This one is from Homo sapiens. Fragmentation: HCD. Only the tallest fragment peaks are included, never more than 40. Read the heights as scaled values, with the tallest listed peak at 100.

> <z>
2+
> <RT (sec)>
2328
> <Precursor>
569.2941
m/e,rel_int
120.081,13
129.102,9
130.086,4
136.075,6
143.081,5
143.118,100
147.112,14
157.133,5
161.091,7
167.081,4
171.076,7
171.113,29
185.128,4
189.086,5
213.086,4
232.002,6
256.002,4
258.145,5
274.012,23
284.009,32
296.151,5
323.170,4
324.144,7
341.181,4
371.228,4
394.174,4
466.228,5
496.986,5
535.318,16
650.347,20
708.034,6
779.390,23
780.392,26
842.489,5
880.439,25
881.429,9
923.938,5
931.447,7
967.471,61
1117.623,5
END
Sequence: GLSTEN[Deamidated]FQIK 0.98
PTMs: deamidation on N6
Calculated monoisotopic mass: 1136.5714 Da
Precursor mass error: +2.0 ppm
Neutral mass: 1136.574 Da
Peak identities:
147.112 y1
535.318 y4
650.347 y5
779.390 y6
880.439 y7
967.471 y8
171.113 b2
258.145 b3
129.102 y1-H2O
130.086 y1-NH3
371.228 y3-NH3
341.181 b4-H2O
143.118 a2
161.091 internal ST-CO
171.076 internal ST-H2O
189.086 internal ST
120.081 immonium F